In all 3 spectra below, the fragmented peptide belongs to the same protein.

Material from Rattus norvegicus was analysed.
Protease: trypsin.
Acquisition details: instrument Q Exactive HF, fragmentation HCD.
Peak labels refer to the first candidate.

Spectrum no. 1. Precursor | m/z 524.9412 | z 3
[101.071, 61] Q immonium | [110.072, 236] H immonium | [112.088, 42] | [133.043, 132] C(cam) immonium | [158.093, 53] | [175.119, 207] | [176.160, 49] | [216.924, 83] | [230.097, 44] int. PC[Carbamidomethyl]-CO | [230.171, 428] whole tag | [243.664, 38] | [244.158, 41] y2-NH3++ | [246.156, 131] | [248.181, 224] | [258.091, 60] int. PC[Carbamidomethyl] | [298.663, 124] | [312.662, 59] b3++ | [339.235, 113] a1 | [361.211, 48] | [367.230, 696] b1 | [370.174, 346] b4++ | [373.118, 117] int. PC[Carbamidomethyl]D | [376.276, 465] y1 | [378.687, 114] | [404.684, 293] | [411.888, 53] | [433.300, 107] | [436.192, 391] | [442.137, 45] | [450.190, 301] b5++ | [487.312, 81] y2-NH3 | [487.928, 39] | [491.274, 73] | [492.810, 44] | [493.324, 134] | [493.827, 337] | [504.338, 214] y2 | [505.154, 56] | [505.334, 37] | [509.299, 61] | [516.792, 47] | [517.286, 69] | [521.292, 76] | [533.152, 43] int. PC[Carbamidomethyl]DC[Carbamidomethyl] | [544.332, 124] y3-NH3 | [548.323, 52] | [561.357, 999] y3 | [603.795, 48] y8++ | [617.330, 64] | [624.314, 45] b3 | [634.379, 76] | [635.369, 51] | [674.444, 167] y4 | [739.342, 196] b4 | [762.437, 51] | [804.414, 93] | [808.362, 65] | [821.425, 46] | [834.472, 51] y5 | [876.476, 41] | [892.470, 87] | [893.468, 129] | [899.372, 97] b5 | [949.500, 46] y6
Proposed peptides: {"[TMT6plex]-HPC[Carbamidomethyl]DC[Carbamidomethyl]LGQK[TMT6plex]": "high"}
Looks chimeric with: [TMT6plex]-GYALQNR [z=2] - y1 175.119, b3 521.292, b4 634.379, b5 762.437, b6 876.476

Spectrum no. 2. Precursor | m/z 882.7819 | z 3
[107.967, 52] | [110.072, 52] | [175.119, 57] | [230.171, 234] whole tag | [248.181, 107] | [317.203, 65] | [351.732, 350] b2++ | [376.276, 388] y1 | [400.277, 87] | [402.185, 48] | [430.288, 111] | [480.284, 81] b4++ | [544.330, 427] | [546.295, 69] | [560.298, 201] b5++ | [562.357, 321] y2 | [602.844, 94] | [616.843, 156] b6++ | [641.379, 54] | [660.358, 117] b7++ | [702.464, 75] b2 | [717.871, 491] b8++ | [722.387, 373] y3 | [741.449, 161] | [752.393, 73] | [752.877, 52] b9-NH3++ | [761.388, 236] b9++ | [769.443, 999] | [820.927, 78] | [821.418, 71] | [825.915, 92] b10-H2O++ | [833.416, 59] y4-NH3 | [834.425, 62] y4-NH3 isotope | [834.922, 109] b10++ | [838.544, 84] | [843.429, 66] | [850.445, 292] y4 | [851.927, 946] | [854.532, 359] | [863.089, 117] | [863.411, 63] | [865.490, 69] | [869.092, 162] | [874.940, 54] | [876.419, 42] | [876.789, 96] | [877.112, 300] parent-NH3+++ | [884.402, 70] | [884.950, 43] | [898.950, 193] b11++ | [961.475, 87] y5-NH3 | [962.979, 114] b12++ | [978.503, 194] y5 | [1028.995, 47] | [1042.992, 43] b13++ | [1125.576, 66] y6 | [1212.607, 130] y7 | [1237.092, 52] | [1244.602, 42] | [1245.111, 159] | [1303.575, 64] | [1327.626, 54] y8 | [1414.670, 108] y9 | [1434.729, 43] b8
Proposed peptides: {"[TMT6plex]-K[TMT6plex]DQEC[Carbamidomethyl]ISDSFQQC[Carbamidomethyl]WK[TMT6plex]": "high"}

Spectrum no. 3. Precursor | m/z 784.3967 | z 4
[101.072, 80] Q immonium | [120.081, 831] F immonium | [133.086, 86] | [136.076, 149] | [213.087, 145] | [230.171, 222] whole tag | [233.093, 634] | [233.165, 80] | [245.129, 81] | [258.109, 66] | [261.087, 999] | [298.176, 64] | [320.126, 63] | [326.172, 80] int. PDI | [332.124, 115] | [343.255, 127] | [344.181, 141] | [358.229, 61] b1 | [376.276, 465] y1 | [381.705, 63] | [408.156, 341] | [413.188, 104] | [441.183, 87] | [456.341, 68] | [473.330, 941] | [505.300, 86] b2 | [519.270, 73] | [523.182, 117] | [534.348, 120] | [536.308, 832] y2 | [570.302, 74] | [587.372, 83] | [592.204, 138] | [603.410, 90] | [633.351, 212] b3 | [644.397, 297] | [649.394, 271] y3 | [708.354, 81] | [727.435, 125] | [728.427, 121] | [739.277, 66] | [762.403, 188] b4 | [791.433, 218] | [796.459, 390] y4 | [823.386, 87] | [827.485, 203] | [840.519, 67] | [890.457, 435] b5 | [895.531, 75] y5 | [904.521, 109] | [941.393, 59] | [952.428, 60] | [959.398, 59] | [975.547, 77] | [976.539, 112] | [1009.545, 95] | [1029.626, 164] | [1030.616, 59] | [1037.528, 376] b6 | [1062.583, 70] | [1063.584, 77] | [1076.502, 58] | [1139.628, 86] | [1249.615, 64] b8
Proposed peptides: {"[TMT6plex]-QFQEQFPDISQESDSPFVFIC[Carbamidomethyl]K[TMT6plex]": "high"}

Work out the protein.
Thyroid hormone receptor interactor 4 (Trip4, A0ABK0LWZ7).

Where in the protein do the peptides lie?
KDQECISDSFQQCWK (229-243), HPCDCLGQK (324-332), QFQEQFPDISQESDSPFVFICK (676-697).

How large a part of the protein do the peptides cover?
Covered residues: 46/736 (6%).